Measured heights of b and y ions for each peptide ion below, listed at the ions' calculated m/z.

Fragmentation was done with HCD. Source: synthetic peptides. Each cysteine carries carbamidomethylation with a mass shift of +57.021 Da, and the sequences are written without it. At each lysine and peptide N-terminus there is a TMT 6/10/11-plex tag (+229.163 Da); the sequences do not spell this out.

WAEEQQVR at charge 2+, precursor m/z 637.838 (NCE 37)
peak 175.119 / 0.980 y1
peak 274.187 / 0.110 y2
peak 402.246 / 0.090 y3
peak 416.250 / 0.520 b1
peak 487.287 / 0.450 b2
peak 530.305 / 0.580 y4
peak 616.329 / 0.880 b3
peak 659.347 / 0.470 y5
peak 745.372 / 0.840 b4
peak 788.390 / 0.270 y6
peak 859.427 / 1.000 y7
peak 873.430 / 0.670 b5
peak 1001.489 / 0.590 b6

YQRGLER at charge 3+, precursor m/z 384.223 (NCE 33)
peak 175.119 / 1.000 y1
peak 304.162 / 0.370 y2
peak 315.688 / 0.060 y5(2+)
peak 339.200 / 0.290 b3(2+)
peak 367.711 / 0.190 b4(2+)
peak 379.717 / 0.200 y6(2+)
peak 393.234 / 0.490 b1
peak 417.246 / 0.180 y3
peak 424.253 / 0.240 b5(2+)
peak 474.267 / 0.940 y4
peak 488.774 / 0.570 b6(2+)
peak 521.292 / 0.320 b2

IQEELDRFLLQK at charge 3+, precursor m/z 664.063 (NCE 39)
peak 343.254 / 0.636 b1
peak 376.276 / 0.818 y1
peak 471.313 / 0.500 b2
peak 504.334 / 0.909 y2
peak 517.340 / 1.000 y6(2+)
peak 557.309 / 0.364 b7(2+)
peak 600.355 / 0.409 b3
peak 617.418 / 0.864 y3
peak 630.843 / 0.045 b8(2+)
peak 631.395 / 0.318 y8(2+)
peak 687.385 / 0.136 b9(2+)
peak 695.916 / 0.227 y9(2+)
peak 729.398 / 0.909 b4
peak 743.927 / 0.136 b10(2+)
peak 760.438 / 0.136 y10(2+)
peak 807.956 / 0.136 b11(2+)
peak 824.467 / 0.409 y11(2+)
peak 842.482 / 0.364 b5
peak 877.571 / 0.545 y5
peak 957.509 / 0.818 b6
peak 1033.672 / 0.045 y6
peak 1373.763 / 0.045 b9

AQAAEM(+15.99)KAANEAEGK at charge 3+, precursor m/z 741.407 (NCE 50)
peak 301.207 / 0.940 b1
peak 376.276 / 0.250 y1
peak 429.266 / 1.000 b2
peak 433.297 / 0.600 y2
peak 500.303 / 0.710 b3
peak 562.340 / 0.230 y3
peak 571.340 / 0.610 b4
peak 633.377 / 0.240 y4
peak 688.401 / 0.050 y9(2+)
peak 700.383 / 0.470 b5
peak 762.419 / 0.100 y5
peak 876.462 / 0.080 y6
peak 947.500 / 0.100 y7
peak 1018.537 / 0.090 y8

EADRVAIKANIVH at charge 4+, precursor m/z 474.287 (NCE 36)
peak 156.077 / 1.000 y1
peak 255.145 / 0.050 y2
peak 351.193 / 0.050 b4(2+)
peak 359.213 / 0.020 b1
peak 430.250 / 0.010 b2
peak 436.245 / 0.030 b6(2+)
peak 447.947 / 0.080 b8(3+)
peak 450.624 / 0.010 y10(3+)
peak 471.626 / 0.130 b9(3+)
peak 509.640 / 0.940 b10(3+)
peak 545.277 / 0.080 b3
peak 547.335 / 0.360 b11(3+)
peak 580.357 / 0.240 b12(3+)
peak 706.935 / 0.010 b9(2+)
peak 763.956 / 0.190 b10(2+)
peak 820.498 / 0.040 b11(2+)

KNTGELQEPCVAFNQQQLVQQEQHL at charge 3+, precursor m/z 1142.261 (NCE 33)
peak 269.161 / 0.230 y2
peak 397.219 / 0.050 y3
peak 401.763 / 0.020 b3(2+)
peak 430.274 / 0.010 b4(2+)
peak 494.795 / 0.180 b5(2+)
peak 526.262 / 0.080 y4
peak 551.337 / 0.120 b6(2+)
peak 587.428 / 0.060 b1
peak 615.366 / 0.450 b7(2+)
peak 654.321 / 0.110 y5
peak 679.888 / 1.000 b8(2+)
peak 701.471 / 0.040 b2
peak 728.414 / 0.130 b9(2+)
peak 782.379 / 0.210 y6
peak 802.519 / 0.020 b3
peak 808.429 / 0.390 b10(2+)
peak 857.964 / 0.290 b11(2+)
peak 859.540 / 0.020 b4
peak 881.448 / 0.170 y7
peak 893.482 / 0.330 b12(2+)
peak 967.016 / 0.070 b13(2+)
peak 988.583 / 0.110 b5
peak 994.532 / 0.110 y8
peak 1024.038 / 0.080 b14(2+)
peak 1034.007 / 0.040 y17(2+)
peak 1088.067 / 0.070 b15(2+)
peak 1101.667 / 0.090 b6
peak 1122.590 / 0.050 y9
peak 1152.096 / 0.060 b16(2+)
peak 1216.126 / 0.060 b17(2+)
peak 1229.725 / 0.140 b7
peak 1250.649 / 0.050 y10
peak 1272.668 / 0.040 b18(2+)
peak 1322.202 / 0.030 b19(2+)
peak 1358.768 / 0.320 b8
peak 1378.707 / 0.020 y11
peak 1492.750 / 0.050 y12
peak 1615.851 / 0.010 b10
peak 1639.819 / 0.030 y13
peak 1710.856 / 0.020 y14
peak 1714.920 / 0.010 b11

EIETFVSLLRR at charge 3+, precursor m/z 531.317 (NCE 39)
peak 166.114 / 0.020 y2(2+)
peak 175.119 / 0.950 y1
peak 222.656 / 0.050 y3(2+)
peak 279.198 / 0.070 y4(2+)
peak 322.714 / 0.200 y5(2+)
peak 331.220 / 0.130 y2
peak 359.213 / 0.220 b1
peak 372.248 / 0.210 y6(2+)
peak 444.304 / 0.220 y3
peak 445.782 / 0.120 y7(2+)
peak 472.297 / 0.320 b2
peak 496.306 / 0.380 y8(2+)
peak 557.388 / 0.120 y4
peak 560.827 / 0.090 y9(2+)
peak 601.339 / 0.740 b3
peak 617.369 / 0.270 y10(2+)
peak 644.420 / 0.430 y5
peak 702.387 / 1.000 b4
peak 709.416 / 0.420 b10(2+)
peak 743.489 / 0.130 y6
peak 849.456 / 0.500 b5
peak 890.557 / 0.030 y7
peak 948.524 / 0.060 b6
peak 991.605 / 0.030 y8
peak 1035.556 / 0.050 b7
peak 1261.724 / 0.010 b9

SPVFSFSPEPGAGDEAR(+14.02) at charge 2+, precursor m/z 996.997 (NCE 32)
peak 189.135 / 0.250 y1
peak 260.172 / 0.420 y2
peak 317.202 / 1.000 b1
peak 389.214 / 0.590 y3
peak 393.691 / 0.010 y8(2+)
peak 414.255 / 0.020 b2
peak 504.241 / 0.020 y4
peak 506.738 / 0.010 y10(2+)
peak 513.323 / 0.390 b3
peak 561.263 / 0.050 y5
peak 632.300 / 0.020 y6
peak 660.392 / 0.330 b4
peak 689.321 / 0.030 y7
peak 747.424 / 0.240 b5
peak 786.374 / 0.700 y8
peak 838.899 / 0.090 y16(2+)
peak 894.492 / 0.230 b6
peak 915.417 / 0.030 y9
peak 981.524 / 0.390 b7
peak 1012.469 / 0.510 y10
peak 1099.501 / 0.260 y11
peak 1207.620 / 0.330 b9
peak 1246.570 / 0.130 y12
peak 1333.602 / 0.220 y13
peak 1361.694 / 0.020 b11
peak 1432.731 / 0.030 b12
peak 1480.670 / 0.160 y14
peak 1489.752 / 0.010 b13
peak 1579.739 / 0.020 y15
peak 1604.779 / 0.070 b14
peak 1676.792 / 0.290 y16
peak 1733.822 / 0.050 b15
peak 1804.859 / 0.010 b16

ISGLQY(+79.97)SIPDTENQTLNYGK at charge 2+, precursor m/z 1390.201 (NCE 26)
peak 343.254 / 0.170 b1
peak 376.276 / 0.090 y1
peak 430.286 / 0.090 b2
peak 433.297 / 0.200 y2
peak 487.308 / 0.030 b3
peak 596.361 / 0.150 y3
peak 600.392 / 0.120 b4
peak 710.403 / 0.200 y4
peak 728.450 / 0.130 b5
peak 823.488 / 0.090 y5
peak 924.535 / 0.100 y6
peak 971.480 / 0.140 b6
peak 1052.594 / 0.040 y7
peak 1058.512 / 0.140 b7
peak 1166.637 / 0.110 y8
peak 1171.596 / 1.000 b8
peak 1219.078 / 0.030 y19(2+)
peak 1295.679 / 0.050 y9
peak 1383.676 / 0.280 b10
peak 1396.727 / 0.340 y10
peak 1608.807 / 0.820 y12
peak 1613.766 / 0.040 b12
peak 1721.891 / 0.030 y13
peak 1808.923 / 0.030 y14

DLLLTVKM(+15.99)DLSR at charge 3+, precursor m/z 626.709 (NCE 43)
peak 175.119 / 0.590 y1
peak 262.151 / 0.090 y2
peak 345.197 / 0.680 b1
peak 375.235 / 1.000 y3
peak 458.281 / 0.520 b2
peak 490.262 / 0.100 y4
peak 571.365 / 0.660 b3
peak 621.415 / 0.200 b7(2+)
peak 654.381 / 0.010 y9(2+)
peak 684.449 / 0.350 b4
peak 752.446 / 0.030 b9(2+)
peak 785.497 / 0.170 b5
peak 808.989 / 0.010 b10(2+)
peak 852.505 / 0.010 b11(2+)
peak 884.565 / 0.050 b6
peak 1503.886 / 0.020 b9

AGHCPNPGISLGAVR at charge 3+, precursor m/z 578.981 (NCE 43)
peak 175.119 / 0.340 y1
peak 248.147 / 0.230 b3(2+)
peak 274.187 / 0.040 y2
peak 301.207 / 0.190 b1
peak 328.163 / 0.260 b4(2+)
peak 345.224 / 0.020 y3
peak 358.229 / 0.720 b2
peak 402.246 / 0.190 y4
peak 433.711 / 0.130 b6(2+)
peak 435.264 / 0.010 y9(2+)
peak 482.237 / 0.020 b7(2+)
peak 495.288 / 1.000 b3
peak 510.748 / 0.030 b8(2+)
peak 515.330 / 0.110 y5
peak 602.362 / 0.350 y6
peak 655.318 / 0.220 b4
peak 715.446 / 0.140 y7
peak 752.371 / 0.010 b5
peak 772.468 / 0.230 y8
peak 866.414 / 0.050 b6
peak 869.520 / 0.510 y9
peak 983.563 / 0.030 y10
peak 1080.616 / 0.060 y11

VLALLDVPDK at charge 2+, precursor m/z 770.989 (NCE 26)
peak 329.239 / 0.400 b1
peak 376.276 / 0.890 y1
peak 442.323 / 0.330 b2
peak 513.360 / 0.400 b3
peak 588.355 / 0.940 y3
peak 626.444 / 0.470 b4
peak 687.424 / 0.930 y4
peak 739.528 / 0.420 b5
peak 802.451 / 0.490 y5
peak 854.555 / 1.000 b6
peak 915.535 / 0.380 y6
peak 953.623 / 0.760 b7
peak 1028.619 / 0.220 y7
peak 1099.656 / 0.210 y8
peak 1165.703 / 0.370 b9
peak 1212.740 / 0.320 y9

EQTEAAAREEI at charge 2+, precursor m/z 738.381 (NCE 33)
peak 132.102 / 0.048 y1
peak 261.145 / 0.071 y2
peak 359.213 / 0.500 b1
peak 487.271 / 0.238 b2
peak 543.791 / 0.452 b8(2+)
peak 588.319 / 0.119 b3
peak 608.312 / 0.238 b9(2+)
peak 617.325 / 0.214 y5
peak 672.833 / 1.000 b10(2+)
peak 717.362 / 0.667 b4
peak 759.400 / 0.428 y7
peak 788.399 / 0.333 b5
peak 859.436 / 0.405 b6
peak 888.442 / 0.095 y8
peak 930.473 / 0.286 b7
peak 989.490 / 0.190 y9
peak 1117.548 / 0.286 y10